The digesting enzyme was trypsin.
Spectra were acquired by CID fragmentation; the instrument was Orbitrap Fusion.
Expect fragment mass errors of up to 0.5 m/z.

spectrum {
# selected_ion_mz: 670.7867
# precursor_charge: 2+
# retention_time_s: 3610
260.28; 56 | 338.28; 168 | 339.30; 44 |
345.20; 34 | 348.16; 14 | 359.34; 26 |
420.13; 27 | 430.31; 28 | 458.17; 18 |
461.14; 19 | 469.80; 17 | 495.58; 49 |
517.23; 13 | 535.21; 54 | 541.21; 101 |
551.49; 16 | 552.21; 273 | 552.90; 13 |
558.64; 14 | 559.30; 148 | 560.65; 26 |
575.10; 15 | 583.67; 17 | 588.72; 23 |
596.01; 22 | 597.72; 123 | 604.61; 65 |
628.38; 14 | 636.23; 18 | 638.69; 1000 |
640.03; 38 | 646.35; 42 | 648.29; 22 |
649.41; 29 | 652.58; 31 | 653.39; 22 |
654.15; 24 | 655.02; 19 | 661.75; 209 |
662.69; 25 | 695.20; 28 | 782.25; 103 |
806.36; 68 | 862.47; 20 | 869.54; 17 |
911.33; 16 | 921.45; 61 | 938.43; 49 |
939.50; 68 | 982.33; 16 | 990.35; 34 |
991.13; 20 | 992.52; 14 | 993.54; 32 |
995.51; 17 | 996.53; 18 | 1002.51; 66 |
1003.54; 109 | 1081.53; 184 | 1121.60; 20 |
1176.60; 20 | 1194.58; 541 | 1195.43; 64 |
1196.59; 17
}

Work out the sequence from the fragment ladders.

Precursor at m/z 670.7867 and 2+, hence neutral mass 1339.559 Da.

y ions, from the C-terminus, starting at water plus a proton (19.018):
y2 260.28: +241.26 = a gap that may be L/I + Q (this step gives no order)
y3 420.13: +159.85 = C(+57.02)
y4 535.21: +115.08 = D
y5 695.20: +159.99 = C(+57.02)
y6 782.25: +87.05 = S
From: last y ion; to: whole peptide (MH+); difference: 558.32 = residues not identified by this step

Here is the b series, read from the N-terminus and starting from a proton (1.007):
b1 359.34: +358.33 = E with the terminal +229.16
b2 430.31: +70.97 = A
b3 559.30: +128.99 = E
b4 646.35: +87.05 = S
b5 806.36: +160.01 = C(+57.02)
b6 921.45: +115.09 = D
b7 1081.53: +160.08 = C(+57.02)
b8 1194.58: +113.05 = L/I
Delta (MH+ - H2O - last b): 127.98 = Q

The spectrum matches (tmt)-EAESC(cam)DC(cam)LQ, whose calculated mass is 1339.559 Da. The masses do not tell L from I, so that choice is not read from the ladders.

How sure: 0.99
Interpreted peaks: 1194.58 is b8, 661.75 is p-H2O(2+), 1081.53 is b7, 559.30 is b3, 782.25 is y6, 541.21 is b3-H2O, 806.36 is b5, 1195.43 is b8 isotope, 921.45 is b6, 260.28 is y2, 535.21 is y4, 646.35 is b4, 695.20 is y5, 430.31 is b2, 420.13 is y3, 359.34 is b1, 1176.60 is b8-H2O